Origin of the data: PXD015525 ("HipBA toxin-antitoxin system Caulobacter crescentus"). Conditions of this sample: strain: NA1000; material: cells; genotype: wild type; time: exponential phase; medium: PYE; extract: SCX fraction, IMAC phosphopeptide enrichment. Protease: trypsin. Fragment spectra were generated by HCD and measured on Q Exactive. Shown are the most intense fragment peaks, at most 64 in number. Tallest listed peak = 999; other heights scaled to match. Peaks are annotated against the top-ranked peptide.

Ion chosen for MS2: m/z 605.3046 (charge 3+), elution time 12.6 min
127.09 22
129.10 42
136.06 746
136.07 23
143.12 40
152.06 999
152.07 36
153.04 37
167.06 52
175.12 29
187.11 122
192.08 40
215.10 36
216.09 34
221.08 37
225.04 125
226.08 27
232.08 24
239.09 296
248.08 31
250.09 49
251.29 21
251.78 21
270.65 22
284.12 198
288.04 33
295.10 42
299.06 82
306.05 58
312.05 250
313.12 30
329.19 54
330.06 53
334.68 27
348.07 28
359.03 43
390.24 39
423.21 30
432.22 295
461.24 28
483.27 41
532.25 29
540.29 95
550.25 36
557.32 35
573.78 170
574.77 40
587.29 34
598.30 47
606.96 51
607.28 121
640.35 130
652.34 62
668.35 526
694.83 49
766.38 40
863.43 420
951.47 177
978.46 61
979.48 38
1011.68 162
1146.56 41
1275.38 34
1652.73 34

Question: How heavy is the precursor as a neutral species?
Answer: 1812.892 Da, which is the difference m/z − 1.00728 multiplied by 3.

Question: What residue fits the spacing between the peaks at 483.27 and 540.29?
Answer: The step is 57.02; glycine (G) has residue mass 57.02 and matches it.

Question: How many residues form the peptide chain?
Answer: 17 residues long.

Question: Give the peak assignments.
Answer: y3 +RSK at 390.24 | y5 +FD at 652.34 | y6 +N at 766.38 | y7 +P at 863.43 | y7++ at 432.22 | y8 +D at 978.46 | y10 +PA at 1146.56 | y10++ at 573.78 | y13++ +GGQ at 694.83 | b3 +RTA at 329.19 | b5 +PG at 483.27 | b6 +G at 540.29 | b6++ at 270.65 | b7 +Q at 668.35 | b7++ at 334.68 | b10 +PAD at 951.47 | y1-H2O at 129.10 | y7-H2O++ at 423.21 | a7 at 640.35 | internal PAD at 284.12

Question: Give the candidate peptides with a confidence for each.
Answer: RTAPGGQPADPNFDRSK
Reliability: 99%